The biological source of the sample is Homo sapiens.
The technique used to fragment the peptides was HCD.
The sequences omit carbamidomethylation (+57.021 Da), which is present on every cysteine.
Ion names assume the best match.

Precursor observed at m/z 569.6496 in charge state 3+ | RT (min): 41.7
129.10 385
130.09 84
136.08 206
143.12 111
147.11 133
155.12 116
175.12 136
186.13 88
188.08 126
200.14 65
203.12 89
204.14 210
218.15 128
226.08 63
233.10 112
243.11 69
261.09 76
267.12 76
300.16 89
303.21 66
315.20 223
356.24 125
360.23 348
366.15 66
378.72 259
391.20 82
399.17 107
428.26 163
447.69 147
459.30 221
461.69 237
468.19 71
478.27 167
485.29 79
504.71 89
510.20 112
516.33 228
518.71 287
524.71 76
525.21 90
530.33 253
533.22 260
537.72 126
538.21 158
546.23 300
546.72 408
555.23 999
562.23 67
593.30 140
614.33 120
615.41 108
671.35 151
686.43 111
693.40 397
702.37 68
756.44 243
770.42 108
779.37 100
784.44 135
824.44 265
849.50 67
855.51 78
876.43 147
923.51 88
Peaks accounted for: 147.11: y1 | 204.14: y2 | 303.21: y3 | 360.23: y4 | 459.30: y5 | 530.33: y6 | 693.40: y7 | 824.44: y8 | 923.51: y9 | 356.24: b3 | 485.29: b4 | 614.33: b5 | 671.35: b6 | 784.44: b7 | 129.10: y1-H2O | 130.09: y1-NH3 | 186.13: y2-H2O | 756.44: a7 | 300.16: internal EGI | 366.15: internal MYA | 136.08: Imm-Y
Peptide call: RAKEEGIVMYAVGVGK, high, 99%
Mods: none; Monoisotopic mass: 1705.9185 Da; Mass error: +4.9 ppm; Share of listed intensity explained: 36%; Taxon: Homo sapiens